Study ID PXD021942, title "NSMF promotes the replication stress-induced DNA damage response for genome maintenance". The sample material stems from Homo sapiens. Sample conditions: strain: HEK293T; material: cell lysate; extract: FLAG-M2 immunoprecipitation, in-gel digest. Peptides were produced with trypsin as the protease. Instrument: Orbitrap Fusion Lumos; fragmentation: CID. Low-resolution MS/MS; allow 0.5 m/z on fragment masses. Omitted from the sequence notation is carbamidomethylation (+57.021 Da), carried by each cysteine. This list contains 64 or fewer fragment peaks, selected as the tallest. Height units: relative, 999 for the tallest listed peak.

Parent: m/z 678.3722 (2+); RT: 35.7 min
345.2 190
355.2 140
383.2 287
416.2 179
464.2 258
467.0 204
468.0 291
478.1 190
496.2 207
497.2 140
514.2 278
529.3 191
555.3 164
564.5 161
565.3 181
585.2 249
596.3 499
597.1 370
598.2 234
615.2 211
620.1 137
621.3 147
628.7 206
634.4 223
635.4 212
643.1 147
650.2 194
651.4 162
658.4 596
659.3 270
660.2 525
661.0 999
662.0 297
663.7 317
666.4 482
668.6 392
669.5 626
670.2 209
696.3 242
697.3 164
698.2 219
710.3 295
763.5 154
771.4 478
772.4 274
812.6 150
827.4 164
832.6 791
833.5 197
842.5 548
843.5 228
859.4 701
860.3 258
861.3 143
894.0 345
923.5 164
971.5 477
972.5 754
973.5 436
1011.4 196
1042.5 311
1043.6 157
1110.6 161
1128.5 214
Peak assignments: y3 (345.2) | y4 (416.2) | b5-H2O (496.2) | b5 (514.2) | y5 (529.3) | b6 (585.2) | y6 (658.4) | y6 iso1 (659.3) | precursor-H2O++ (669.5) | b7 (698.2) | y7 (771.4) | y7 iso1 (772.4) | b8 (827.4) | y8 (842.5) | y8 iso1 (843.5) | y9 (971.5) | b10 (1011.4) | y10 (1042.5) | y10 iso1 (1043.6) | b11 (1110.6)
Interpretation: SPEAEAIELAVVK
Match probability: 99%
Not ruled out: none found
Mods: none
Molecular formula: C60H102N14O21
Cleavages seen: 9 of 12
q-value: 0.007
Protein match: NMDA receptor synaptonuclear signaling and neuronal migration factor (NSMF, Q6X4W1)
Taxon: Homo sapiens
Neutral mass: 1354.730 Da
Termini: one end was not made by the enzyme